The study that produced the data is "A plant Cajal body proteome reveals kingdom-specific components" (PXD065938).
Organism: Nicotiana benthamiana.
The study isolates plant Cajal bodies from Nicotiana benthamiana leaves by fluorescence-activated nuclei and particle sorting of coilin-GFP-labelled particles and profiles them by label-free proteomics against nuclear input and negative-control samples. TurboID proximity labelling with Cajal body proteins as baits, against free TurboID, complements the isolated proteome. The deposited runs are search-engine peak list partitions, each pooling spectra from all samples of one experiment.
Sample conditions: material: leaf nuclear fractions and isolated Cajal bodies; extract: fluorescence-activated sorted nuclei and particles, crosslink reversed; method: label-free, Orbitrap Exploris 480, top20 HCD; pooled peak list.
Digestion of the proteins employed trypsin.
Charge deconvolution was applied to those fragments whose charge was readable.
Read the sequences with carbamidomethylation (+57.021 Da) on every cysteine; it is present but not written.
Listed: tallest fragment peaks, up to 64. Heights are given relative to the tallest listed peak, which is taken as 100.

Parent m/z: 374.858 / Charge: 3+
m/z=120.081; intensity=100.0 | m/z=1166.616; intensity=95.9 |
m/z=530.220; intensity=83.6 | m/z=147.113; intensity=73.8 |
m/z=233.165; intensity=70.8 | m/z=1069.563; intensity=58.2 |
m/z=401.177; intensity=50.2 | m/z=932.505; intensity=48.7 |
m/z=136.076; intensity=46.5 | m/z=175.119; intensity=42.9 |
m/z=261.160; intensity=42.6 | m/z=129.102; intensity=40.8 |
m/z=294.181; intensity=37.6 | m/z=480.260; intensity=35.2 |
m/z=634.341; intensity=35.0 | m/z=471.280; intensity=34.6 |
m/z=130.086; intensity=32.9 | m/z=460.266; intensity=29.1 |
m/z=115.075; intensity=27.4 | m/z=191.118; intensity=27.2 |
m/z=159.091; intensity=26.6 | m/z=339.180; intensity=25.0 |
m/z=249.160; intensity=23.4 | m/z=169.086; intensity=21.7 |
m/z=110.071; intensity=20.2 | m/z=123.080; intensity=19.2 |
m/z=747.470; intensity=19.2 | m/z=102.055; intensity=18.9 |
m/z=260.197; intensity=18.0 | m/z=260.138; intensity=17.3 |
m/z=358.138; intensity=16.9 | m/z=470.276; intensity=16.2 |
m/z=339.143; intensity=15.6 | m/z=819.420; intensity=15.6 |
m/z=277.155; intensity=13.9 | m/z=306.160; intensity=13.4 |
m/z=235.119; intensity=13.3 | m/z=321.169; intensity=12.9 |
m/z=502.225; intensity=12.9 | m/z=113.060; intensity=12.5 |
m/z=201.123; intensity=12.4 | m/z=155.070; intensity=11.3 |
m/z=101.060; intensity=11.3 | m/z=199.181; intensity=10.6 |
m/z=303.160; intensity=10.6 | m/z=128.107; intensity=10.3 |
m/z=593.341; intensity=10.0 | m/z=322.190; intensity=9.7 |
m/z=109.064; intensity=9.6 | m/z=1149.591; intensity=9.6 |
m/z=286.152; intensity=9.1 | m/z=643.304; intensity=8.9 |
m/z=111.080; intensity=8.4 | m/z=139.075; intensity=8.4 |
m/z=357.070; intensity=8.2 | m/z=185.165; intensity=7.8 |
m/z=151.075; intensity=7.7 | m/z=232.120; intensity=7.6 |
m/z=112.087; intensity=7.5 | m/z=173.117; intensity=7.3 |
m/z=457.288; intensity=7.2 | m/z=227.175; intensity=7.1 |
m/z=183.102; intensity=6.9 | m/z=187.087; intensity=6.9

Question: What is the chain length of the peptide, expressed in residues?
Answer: Residues: 8.

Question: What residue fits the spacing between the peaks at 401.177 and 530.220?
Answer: The spacing of 129.043 matches glutamate (E), whose residue mass is 129.043.

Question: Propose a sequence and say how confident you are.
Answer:
1. REDELWFK [99%]

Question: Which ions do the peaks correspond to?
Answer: immonium E (102.06), immonium R-NH3 (112.09), immonium F (120.08), y1-H2O (129.10), y1-NH3 (130.09), y1 (147.11), immonium W (159.09), y3-NH3(2+) (232.12), y2-NH3 (277.16), b2 (286.15), y2 (294.18), b3 (401.18), y3 (480.26), a4 (502.23), b4 (530.22), y4 (593.34), b5 (643.30)

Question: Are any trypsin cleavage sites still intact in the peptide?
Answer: 1 skipped, after R1.

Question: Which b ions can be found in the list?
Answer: b2, b3, b4 and b5.